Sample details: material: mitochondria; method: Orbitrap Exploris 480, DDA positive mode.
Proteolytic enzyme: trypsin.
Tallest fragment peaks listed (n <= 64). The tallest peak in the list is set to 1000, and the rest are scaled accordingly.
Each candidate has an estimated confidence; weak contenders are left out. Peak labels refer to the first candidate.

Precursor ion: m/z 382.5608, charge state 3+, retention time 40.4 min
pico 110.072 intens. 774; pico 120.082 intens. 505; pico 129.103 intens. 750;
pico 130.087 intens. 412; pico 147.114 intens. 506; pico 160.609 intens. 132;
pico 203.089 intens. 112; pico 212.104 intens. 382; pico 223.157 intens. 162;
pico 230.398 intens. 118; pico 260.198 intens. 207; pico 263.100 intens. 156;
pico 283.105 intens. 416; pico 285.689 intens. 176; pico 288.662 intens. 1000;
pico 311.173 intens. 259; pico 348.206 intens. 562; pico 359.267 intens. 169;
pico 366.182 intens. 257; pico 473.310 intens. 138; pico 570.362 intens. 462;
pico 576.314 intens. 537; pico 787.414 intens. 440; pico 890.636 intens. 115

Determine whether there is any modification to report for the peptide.
None.

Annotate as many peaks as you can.
288.662 → b5++
110.072 → Imm-H
129.103 → y1-H2O+
348.206 → b3+
576.314 → b5+
147.114 → y1+
570.362 → y5+
787.414 → b7+
130.087 → y1-NH3+
212.104 → internal PN
311.173 → internal PNV
366.182 → internal HLD
260.198 → y2+
285.689 → y5++
359.267 → y3+
473.310 → y4+

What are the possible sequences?
#1 PLHLDPNVLK | confident

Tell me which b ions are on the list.
b3, b5 and b7.